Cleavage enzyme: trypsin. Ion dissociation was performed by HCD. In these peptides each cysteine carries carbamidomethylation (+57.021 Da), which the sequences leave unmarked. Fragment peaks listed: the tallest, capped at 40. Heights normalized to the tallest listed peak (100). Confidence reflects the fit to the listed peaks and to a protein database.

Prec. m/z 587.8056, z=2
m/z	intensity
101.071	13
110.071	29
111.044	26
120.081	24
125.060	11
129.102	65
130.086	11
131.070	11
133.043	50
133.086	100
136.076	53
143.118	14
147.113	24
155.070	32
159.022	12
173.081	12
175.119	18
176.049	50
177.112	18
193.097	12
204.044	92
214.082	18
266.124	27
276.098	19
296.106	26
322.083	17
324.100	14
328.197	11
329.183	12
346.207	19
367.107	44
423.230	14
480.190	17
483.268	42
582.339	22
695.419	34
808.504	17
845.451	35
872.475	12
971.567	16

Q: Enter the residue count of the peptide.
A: Length: 9 residues.

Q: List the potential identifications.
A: [+43.0058]-CYLLVHQAK 99%

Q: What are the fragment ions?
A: 147.113 y1 +K, 346.207 y3 +QA, 483.268 y4 +H, 582.339 y5 +V, 695.419 y6 +L, 808.504 y7 +L, 971.567 y8 +Y, 204.044 b1 +[+43.0058]-C, 367.107 b2 +Y, 480.190 b3 +L, 129.102 y1-H2O, 130.086 y1-NH3, 328.197 y3-H2O, 329.183 y3-NH3, 176.049 a1, 266.124 int HQ, 101.071 immonium Q, 110.071 immonium H, 133.043 immonium C(cam), 136.076 immonium Y

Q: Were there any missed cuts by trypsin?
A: No.

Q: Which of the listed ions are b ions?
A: b1, b2 and b3.

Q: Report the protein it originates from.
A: RNA cytosine C(5)-methyltransferase NSUN2 (NSUN2, Q08J23), residues 221 to 229.

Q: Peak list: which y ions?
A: y1, y3, y4, y5, y6, y7 and y8.